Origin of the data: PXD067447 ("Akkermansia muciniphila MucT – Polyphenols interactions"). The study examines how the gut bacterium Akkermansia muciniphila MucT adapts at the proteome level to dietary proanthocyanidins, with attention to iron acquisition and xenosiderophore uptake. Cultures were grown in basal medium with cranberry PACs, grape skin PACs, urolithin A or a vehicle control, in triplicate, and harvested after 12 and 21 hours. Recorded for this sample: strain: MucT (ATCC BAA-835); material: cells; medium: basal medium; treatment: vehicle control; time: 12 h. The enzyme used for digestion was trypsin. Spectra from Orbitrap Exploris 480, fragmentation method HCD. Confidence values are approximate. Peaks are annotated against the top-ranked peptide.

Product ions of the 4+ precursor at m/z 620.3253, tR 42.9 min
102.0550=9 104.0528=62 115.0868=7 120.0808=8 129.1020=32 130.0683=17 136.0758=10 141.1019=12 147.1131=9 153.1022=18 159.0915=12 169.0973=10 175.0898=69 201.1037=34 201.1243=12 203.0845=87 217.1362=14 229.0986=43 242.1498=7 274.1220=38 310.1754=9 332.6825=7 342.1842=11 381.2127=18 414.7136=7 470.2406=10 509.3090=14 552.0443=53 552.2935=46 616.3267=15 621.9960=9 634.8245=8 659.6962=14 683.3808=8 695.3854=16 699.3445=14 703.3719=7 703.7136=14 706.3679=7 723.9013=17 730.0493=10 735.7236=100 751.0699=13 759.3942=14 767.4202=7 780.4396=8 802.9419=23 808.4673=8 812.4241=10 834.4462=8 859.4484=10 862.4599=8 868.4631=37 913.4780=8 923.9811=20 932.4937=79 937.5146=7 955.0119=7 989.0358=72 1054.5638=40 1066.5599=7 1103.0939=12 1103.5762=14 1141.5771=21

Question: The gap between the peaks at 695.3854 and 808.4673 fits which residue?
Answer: With a residue mass of 113.0841, leucine or isoleucine (L/I) matches the gap of 113.0819.

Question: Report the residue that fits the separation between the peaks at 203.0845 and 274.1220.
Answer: gap=71.0375; residue=alanine (A); residue mass=71.0371

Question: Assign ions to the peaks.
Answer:
147.1131  y1
310.1754  y2
381.2127  y3
509.3090  y4
695.3854  y5
808.4673  y6
937.5146  y7
1066.5599  y8
767.4202  y12++
802.9419  y13++
868.4631  y14++
932.4937  y15++
621.9960  y15+++
989.0358  y16++
659.6962  y16+++
1054.5638  y17++
703.3719  y17+++
1103.0939  y18++
735.7236  y18+++
552.0443  y18++++
759.3942  y19+++
203.0845  b2
274.1220  b3
129.1020  y1-H2O
859.4484  y14-H2O++
923.9811  y15-NH3++
175.0898  a2
141.1019  int(AP-CO)
169.0973  int(AP)
201.1037  int(PM-CO)
229.0986  int(PM)
242.1498  int(IQ)
342.1842  int(PMI)
470.2406  int(PMIQ)
102.0550  imm E
104.0528  imm M
136.0758  imm Y
159.0915  imm W
552.2935  y18++++ iso1

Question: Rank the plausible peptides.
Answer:
1. MAAPMIQMARPTIEELWKAYK (prob. 0.99)